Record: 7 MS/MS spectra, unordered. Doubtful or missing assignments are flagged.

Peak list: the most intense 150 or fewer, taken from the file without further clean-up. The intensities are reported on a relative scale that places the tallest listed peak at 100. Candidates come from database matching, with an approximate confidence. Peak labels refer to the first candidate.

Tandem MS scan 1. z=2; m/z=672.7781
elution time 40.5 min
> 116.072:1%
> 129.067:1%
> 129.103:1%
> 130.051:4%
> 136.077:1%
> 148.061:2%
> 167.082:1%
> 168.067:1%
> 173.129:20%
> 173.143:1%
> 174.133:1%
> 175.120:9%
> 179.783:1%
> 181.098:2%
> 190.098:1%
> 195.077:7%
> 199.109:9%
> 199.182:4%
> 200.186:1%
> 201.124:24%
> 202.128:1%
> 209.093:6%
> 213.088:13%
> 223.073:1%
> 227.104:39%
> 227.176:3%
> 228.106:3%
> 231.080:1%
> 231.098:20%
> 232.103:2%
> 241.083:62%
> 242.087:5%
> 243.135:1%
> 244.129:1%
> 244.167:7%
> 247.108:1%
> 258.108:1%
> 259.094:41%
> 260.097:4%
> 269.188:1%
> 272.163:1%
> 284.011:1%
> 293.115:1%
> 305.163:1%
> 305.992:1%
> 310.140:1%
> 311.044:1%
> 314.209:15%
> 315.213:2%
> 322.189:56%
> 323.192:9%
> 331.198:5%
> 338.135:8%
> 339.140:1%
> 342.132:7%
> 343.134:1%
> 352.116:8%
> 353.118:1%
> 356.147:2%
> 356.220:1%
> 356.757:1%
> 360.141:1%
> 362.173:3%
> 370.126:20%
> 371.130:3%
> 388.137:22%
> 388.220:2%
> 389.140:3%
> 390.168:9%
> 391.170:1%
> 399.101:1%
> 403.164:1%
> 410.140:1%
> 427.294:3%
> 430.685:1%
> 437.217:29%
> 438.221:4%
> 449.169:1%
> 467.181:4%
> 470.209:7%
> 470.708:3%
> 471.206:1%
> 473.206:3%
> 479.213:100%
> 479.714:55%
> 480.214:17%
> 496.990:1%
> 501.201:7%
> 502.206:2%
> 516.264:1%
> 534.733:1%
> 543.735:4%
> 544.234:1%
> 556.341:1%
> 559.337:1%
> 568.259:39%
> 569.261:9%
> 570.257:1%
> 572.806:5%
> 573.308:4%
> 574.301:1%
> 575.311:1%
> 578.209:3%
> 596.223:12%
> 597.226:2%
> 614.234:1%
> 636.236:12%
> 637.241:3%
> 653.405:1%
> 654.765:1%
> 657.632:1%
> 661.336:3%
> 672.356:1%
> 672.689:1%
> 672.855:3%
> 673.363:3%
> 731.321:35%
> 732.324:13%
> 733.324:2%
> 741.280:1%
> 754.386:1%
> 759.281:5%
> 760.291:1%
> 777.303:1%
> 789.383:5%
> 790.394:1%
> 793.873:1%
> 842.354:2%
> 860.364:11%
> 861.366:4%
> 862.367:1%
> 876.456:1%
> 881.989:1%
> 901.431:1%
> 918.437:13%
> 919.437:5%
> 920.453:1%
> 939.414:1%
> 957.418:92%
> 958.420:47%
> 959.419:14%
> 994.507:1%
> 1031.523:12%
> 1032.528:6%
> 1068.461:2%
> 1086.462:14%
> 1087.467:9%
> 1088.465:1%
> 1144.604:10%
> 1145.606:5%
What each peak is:
136.077 Imm-Y
175.120 y1
199.109 internal-EP-CO
209.093 internal-EP-H2O
227.104 internal-EP
228.106 internal-EP M+1
231.098 a2
232.103 a2 M+1
241.083 b2-H2O
242.087 b2-H2O M+1
259.094 b2
260.097 b2 M+1
293.115 internal-EY
305.163 y2-NH3
322.189 y2
323.192 y2 M+1
338.135 internal-EEP-H2O
339.140 internal-EEP-H2O M+1
356.147 internal-EEP
360.141 a3
370.126 b3-H2O
371.130 b3-H2O M+1
388.137 b3
389.140 b3 M+1
390.168 internal-PEY
391.170 internal-PEY M+1
410.140 internal-YMD
430.685 y6++
437.217 y3
438.221 y3 M+1
467.181 b4-H2O
470.209 y7-H2O++
470.708 y7-H2O++ M+1
471.206 y7-H2O++ M+2
479.213 y7++
479.714 y7++ M+1
480.214 y7++ M+2
534.733 y8-H2O++
543.735 y8++
544.234 y8++ M+1
568.259 y4
569.261 y4 M+1
596.223 b5-H2O
597.226 b5-H2O M+1
614.234 b5
636.236 internal-PEYMD
637.241 internal-PEYMD M+1
731.321 y5
732.324 y5 M+1
733.324 y5 M+2
759.281 b6-H2O
777.303 b6
842.354 y6-H2O
860.364 y6
861.366 y6 M+1
862.367 y6 M+2
939.414 y7-H2O
957.418 y7
958.420 y7 M+1
959.419 y7 M+2
1068.461 y8-H2O
1086.462 y8
1087.467 y8 M+1
1088.465 y8 M+2
Interpretation: EEEPEYMDFR
Estimated confidence: secure
Chemical formula: C58H81N13O22S | Share of listed intensity explained: 77% | Protein match: E3 ubiquitin-protein ligase ZSWIM2 (ZSWIM2, Q8NEG5)

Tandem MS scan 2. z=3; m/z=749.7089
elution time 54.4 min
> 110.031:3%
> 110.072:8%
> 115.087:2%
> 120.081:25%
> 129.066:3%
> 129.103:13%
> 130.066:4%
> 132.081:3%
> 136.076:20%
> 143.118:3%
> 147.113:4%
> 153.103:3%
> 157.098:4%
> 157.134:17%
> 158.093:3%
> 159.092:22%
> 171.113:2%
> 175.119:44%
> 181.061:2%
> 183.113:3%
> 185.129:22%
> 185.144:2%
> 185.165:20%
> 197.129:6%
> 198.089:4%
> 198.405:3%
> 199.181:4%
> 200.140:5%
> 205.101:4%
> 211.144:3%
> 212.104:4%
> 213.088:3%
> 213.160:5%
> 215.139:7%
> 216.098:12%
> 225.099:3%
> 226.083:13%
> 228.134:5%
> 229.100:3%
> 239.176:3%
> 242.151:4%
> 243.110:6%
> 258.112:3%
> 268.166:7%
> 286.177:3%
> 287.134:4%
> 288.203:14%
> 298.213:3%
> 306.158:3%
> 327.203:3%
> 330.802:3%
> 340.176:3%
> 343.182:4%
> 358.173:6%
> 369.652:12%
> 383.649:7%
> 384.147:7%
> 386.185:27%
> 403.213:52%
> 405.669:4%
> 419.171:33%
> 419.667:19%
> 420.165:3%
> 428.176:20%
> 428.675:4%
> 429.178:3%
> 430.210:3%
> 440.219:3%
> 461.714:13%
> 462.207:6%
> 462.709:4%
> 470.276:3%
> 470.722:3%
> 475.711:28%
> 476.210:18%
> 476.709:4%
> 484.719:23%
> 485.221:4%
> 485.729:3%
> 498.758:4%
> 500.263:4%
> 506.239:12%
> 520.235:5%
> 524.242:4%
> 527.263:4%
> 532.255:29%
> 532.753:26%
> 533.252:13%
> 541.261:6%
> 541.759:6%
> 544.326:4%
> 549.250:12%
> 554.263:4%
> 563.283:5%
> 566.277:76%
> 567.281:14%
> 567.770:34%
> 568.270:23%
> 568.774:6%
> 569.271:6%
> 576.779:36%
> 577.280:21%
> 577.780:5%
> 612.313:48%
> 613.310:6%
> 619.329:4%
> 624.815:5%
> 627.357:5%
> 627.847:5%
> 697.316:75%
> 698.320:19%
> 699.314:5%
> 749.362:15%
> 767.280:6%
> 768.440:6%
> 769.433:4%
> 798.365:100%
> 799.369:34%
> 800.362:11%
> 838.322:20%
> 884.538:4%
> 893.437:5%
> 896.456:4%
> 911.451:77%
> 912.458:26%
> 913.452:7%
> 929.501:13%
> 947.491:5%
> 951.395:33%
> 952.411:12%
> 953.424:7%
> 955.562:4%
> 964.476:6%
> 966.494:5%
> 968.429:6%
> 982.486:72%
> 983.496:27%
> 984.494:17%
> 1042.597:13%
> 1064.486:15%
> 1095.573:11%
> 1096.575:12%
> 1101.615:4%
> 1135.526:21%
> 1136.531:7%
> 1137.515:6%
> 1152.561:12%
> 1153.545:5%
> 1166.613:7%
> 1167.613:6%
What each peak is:
110.072 Imm-H
136.076 Imm-Y
157.134 internal-AL-CO
158.093 y1-NH3
175.119 y1
185.129 internal-AL
197.129 internal-LT-H2O
215.139 internal-LT
225.099 b2-H2O
226.083 b2-NH3
229.100 internal-PM
243.110 b2
268.166 internal-ALT-H2O
286.177 internal-ALT
298.213 internal-ALL
306.158 y2
383.649 b6-H2O++
384.147 b6-NH3++
386.185 y3-NH3
403.213 y3
419.171 b7-H2O++
419.667 b7-NH3++
420.165 b7-NH3++ M+1
428.176 b7++
428.675 b7++ M+1
429.178 b7++ M+2
475.711 b8-H2O++
476.210 b8-H2O++ M+1
476.709 b8-H2O++ M+2
484.719 b8++
485.221 b8++ M+1
532.255 b9-H2O++
532.753 b9-H2O++ M+1
533.252 b9-H2O++ M+2
541.261 b9++
541.759 b9++ M+1
549.250 y4-NH3
566.277 y4
567.281 y4 M+1
567.770 b10-H2O++
568.270 b10-H2O++ M+1
568.774 b10-H2O++ M+2
569.271 b10-H2O++ M+3
576.779 b10++
577.280 b10++ M+1
577.780 b10++ M+2
624.815 b11-NH3++
697.316 y5
698.320 y5 M+1
767.280 b6-NH3
798.365 y6
799.369 y6 M+1
838.322 b7-NH3
893.437 y7-H2O
911.451 y7
912.458 y7 M+1
951.395 b8-NH3
964.476 y8-H2O
968.429 b8
982.486 y8
983.496 y8 M+1
984.494 y8 M+2
1064.486 b9-NH3
1095.573 y9
1096.575 y9 M+1
1135.526 b10-NH3
1136.531 b10-NH3 M+1
1152.561 b10
1166.613 y10
1167.613 y10 M+1
Interpretation: QNEQM(+15.99)HALLAIALTMYPMR
Estimated confidence: secure
Chemical formula: C97H159N27O28S3 | Share of listed intensity explained: 72% | Protein match: Eukaryotic translation initiation factor 3 subunit L (EIF3L, Q9Y262)

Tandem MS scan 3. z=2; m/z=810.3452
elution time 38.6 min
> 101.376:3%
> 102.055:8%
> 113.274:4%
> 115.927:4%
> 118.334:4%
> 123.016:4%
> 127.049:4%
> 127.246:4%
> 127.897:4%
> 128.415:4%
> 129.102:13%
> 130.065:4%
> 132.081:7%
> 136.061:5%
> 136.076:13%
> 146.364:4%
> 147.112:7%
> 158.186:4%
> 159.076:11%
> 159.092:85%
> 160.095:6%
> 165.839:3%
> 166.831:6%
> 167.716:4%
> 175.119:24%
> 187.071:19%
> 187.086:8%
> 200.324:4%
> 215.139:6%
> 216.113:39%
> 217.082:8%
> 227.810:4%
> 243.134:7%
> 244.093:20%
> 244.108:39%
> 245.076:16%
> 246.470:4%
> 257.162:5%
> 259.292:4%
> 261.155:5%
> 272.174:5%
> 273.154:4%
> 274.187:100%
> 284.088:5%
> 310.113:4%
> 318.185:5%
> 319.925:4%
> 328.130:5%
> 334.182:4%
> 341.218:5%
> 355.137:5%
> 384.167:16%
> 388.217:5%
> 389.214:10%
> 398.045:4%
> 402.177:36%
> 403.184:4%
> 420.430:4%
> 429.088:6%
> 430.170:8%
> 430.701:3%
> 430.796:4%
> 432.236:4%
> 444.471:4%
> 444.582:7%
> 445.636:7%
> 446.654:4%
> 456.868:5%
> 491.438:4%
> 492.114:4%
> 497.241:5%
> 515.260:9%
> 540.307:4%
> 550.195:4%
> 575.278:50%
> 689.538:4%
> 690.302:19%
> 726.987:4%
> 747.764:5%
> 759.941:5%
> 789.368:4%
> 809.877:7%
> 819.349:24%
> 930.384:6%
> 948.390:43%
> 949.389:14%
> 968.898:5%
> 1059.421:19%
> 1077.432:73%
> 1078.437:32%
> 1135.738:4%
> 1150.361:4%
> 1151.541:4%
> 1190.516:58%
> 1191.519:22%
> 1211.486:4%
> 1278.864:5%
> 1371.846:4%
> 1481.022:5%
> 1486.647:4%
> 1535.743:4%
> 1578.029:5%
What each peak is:
102.055 Imm-E
159.076 a2
159.092 Imm-W
160.095 Imm-W M+1
175.119 y1
187.071 b2
215.139 internal-LE-CO
216.113 internal-GW-CO
217.082 internal-ED-CO
243.134 internal-LE
244.093 b3
244.108 internal-GW
245.076 internal-ED
257.162 y2-NH3
274.187 y2
389.214 y3
402.177 a4
403.184 a4 M+1
430.170 b4
575.278 y5
690.302 y6
819.349 y7
930.384 b8
948.390 y8
949.389 y8 M+1
1059.421 y9-H2O
1077.432 y9
1078.437 y9 M+1
1190.516 y10
1191.519 y10 M+1
Interpretation: GQ(+0.98)GWLEEEDGEDVR
Estimated confidence: secure
Chemical formula: C67H98N18O29 | Share of listed intensity explained: 69% | Protein match: Myosin light chain kinase, smooth muscle (MYLK, Q15746)

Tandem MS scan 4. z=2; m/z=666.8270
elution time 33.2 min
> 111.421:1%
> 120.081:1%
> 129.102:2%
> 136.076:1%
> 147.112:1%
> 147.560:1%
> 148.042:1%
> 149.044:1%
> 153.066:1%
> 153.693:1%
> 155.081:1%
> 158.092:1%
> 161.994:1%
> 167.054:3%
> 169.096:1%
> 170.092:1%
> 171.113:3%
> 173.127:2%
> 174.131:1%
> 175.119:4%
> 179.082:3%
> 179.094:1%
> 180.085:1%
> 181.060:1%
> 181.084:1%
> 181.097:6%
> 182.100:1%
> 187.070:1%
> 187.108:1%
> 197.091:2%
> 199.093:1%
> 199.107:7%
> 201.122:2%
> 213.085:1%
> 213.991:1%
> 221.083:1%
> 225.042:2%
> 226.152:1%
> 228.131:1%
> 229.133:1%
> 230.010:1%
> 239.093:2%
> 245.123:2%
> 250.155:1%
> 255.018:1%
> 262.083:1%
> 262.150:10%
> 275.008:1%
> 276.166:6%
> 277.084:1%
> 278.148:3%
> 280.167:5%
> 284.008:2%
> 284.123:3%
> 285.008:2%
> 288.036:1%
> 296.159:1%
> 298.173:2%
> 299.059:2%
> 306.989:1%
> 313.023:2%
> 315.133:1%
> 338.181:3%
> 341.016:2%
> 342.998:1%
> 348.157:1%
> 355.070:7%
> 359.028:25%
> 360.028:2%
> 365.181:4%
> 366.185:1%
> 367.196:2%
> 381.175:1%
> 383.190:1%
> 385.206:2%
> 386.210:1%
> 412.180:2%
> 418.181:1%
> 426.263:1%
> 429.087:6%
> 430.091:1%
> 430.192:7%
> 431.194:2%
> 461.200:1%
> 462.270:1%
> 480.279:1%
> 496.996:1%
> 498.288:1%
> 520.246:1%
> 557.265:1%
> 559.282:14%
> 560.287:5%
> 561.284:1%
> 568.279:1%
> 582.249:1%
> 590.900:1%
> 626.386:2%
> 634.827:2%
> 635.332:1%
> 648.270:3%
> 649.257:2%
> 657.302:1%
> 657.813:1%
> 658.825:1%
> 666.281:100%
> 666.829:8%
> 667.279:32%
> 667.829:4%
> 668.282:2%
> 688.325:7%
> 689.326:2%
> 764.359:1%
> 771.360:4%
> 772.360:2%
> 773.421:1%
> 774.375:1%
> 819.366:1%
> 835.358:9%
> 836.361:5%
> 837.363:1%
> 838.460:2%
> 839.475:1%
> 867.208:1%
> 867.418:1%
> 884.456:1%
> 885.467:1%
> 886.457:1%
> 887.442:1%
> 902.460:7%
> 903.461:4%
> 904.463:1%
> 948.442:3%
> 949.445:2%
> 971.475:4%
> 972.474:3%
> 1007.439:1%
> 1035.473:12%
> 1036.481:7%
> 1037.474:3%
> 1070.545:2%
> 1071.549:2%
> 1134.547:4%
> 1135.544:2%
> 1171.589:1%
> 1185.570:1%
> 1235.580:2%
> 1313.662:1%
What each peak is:
158.092 y1-NH3
171.113 a2
175.119 y1
181.097 b2-H2O
182.100 b2-H2O M+1
199.107 b2
276.166 y2
280.167 b3-H2O
284.123 internal-EPG
298.173 b3
348.157 internal-SIM(+15.99)
367.196 b4-H2O
385.206 b4
386.210 b4 M+1
418.181 y7++
480.279 b5-H2O
498.288 b5
559.282 y5
560.287 y5 M+1
634.827 p-CH4SO++
635.332 p-CH4SO++ M+1
657.813 p-H2O++
666.829 p++
688.325 y6
689.326 y6 M+1
771.360 y7-CH4SO
772.360 y7-CH4SO M+1
774.375 b7
835.358 y7
836.361 y7 M+1
837.363 y7 M+2
948.442 y8
949.445 y8 M+1
971.475 y9-CH4SO
972.474 y9-CH4SO M+1
1035.473 y9
1036.481 y9 M+1
1070.545 y10-CH4SO
1071.549 y10-CH4SO M+1
1134.547 y10
1135.544 y10 M+1
1171.589 y11-CH4SO
1235.580 y11
Interpretation: PTVSIM(+15.99)EPGETR
Estimated confidence: secure
Chemical formula: C55H93N15O21S | Share of listed intensity explained: 33% | Protein match: Tripartite motif-containing protein 29 (TRIM29, Q14134)

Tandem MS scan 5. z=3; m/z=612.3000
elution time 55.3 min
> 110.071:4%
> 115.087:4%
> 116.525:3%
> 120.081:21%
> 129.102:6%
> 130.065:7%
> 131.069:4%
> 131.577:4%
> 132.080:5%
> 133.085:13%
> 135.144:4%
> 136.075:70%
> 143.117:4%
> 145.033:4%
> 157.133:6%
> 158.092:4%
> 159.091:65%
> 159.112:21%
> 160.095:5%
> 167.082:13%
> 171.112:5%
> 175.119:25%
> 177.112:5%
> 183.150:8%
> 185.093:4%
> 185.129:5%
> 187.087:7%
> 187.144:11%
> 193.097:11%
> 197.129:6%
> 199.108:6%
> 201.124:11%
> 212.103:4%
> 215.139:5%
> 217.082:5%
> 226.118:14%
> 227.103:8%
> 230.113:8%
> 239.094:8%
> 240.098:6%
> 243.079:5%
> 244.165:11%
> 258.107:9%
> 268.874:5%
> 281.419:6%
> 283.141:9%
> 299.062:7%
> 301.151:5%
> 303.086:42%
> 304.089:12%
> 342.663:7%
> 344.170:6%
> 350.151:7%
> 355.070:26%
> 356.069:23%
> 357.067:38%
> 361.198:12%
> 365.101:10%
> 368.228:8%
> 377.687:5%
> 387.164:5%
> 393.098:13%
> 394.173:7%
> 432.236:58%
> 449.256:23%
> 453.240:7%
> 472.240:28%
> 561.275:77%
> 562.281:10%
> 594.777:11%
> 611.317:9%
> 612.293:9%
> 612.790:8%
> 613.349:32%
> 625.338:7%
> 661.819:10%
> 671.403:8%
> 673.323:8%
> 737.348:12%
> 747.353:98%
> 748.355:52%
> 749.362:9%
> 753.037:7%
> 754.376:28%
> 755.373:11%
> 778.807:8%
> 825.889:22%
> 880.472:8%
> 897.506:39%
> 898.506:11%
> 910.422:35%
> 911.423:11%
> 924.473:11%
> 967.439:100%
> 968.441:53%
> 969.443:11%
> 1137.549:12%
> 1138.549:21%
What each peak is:
136.075 Imm-Y
143.117 internal-GL-CO
158.092 y1-NH3
159.091 Imm-W
160.095 Imm-W M+1
171.112 internal-GL
175.119 y1
187.144 a2
197.129 b2-H2O
199.108 internal-EP-CO
212.103 internal-TQ-H2O
215.139 b2
226.118 internal-PQ
227.103 internal-EP
230.113 internal-TQ
240.098 internal-QE-H2O
258.107 internal-QE
283.141 internal-PQG
344.170 y2-NH3
350.151 internal-YW
361.198 y2
387.164 internal-WEA
432.236 y3
472.240 b4
561.275 y4
562.281 y4 M+1
673.323 y11-NH3++
737.348 b7-NH3
747.353 y5
748.355 y5 M+1
749.362 y5 M+2
754.376 b7
755.373 b7 M+1
910.422 y6
911.423 y6 M+1
924.473 b9
967.439 y7
968.441 y7 M+1
969.443 y7 M+2
1137.549 y9
1138.549 y9 M+1
Interpretation: ITQEPQGLGYWEAWR as its M+1 isotope
Estimated confidence: probable
Chemical formula: C85H120N22O24 | Share of listed intensity explained: 60% | Protein match: Sperm acrosome membrane-associated protein 3 (SPACA3, Q8IXA5)

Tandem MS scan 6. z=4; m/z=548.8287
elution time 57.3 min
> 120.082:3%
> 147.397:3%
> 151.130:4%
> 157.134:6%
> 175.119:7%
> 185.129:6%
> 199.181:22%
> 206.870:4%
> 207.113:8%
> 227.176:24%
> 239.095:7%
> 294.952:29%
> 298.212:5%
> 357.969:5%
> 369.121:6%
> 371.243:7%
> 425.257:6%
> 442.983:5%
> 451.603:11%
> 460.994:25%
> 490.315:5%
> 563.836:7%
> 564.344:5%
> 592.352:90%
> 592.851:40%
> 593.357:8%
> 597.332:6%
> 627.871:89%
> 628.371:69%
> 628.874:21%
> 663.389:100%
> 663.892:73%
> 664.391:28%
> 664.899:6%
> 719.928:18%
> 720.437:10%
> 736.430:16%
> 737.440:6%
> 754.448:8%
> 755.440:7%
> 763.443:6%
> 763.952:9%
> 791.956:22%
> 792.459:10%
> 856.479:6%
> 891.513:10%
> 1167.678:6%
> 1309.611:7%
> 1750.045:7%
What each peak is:
120.082 Imm-F
157.134 internal-LA-CO
175.119 y1
185.129 internal-LA
199.181 a2
227.176 b2
298.212 b3
371.243 y3
425.257 y7-NH3++
490.315 y8++
563.836 y9++
592.352 y10++
592.851 y10++ M+1
593.357 y10++ M+2
597.332 y5
627.871 y11++
628.371 y11++ M+1
628.874 y11++ M+2
663.389 y12++
663.892 y12++ M+1
664.391 y12++ M+2
719.928 y13++
736.430 b9-H2O
737.440 b9-H2O M+1
754.448 b9
763.443 y14++
763.952 y14++ M+1
791.956 y15++
792.459 y15++ M+1
891.513 y18++
Interpretation: LLALAGAGSLAAGFLLRPEPVR
Estimated confidence: secure
Chemical formula: C101H170N28O26 | Share of listed intensity explained: 82% | Protein match: Creatine kinase U-type, mitochondrial (CKMT1A, P12532)

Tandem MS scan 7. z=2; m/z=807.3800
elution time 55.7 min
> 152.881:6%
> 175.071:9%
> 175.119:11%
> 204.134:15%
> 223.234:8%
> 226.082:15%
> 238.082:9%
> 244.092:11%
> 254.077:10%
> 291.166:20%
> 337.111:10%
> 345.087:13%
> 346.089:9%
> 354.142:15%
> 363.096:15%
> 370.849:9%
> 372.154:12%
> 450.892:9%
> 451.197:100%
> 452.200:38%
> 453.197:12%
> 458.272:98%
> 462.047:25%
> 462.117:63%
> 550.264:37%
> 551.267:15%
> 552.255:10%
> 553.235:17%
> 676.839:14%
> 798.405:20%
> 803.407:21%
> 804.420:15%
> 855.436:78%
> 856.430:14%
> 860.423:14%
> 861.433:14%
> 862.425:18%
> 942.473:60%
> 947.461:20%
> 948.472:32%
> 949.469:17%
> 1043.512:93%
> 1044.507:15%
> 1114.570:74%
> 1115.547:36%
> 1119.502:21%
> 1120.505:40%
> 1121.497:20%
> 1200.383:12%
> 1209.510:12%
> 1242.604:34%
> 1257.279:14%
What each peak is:
175.119 y1
226.082 b2-H2O
244.092 b2
354.142 b3-H2O
372.154 b3
458.272 y4
553.235 b5-H2O
676.839 y13-H2O++
798.405 y7
855.436 y8
942.473 y9
1043.512 y10
1044.507 y10 M+1
1114.570 y11
1242.604 y12
Interpretation: ENQQATSGPNQ(+0.98)PSVR
Estimated confidence: uncertain
Competing matches: ENQQATSGPN(+0.98)QPSVR, uncertain
The peaks do not settle the modification site.
Protein match: Y-box-binding protein 3 (YBX3, P16989)

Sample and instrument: The biological source of the sample is Homo sapiens. Digest: trypsin. Fragmentation mode: HCD.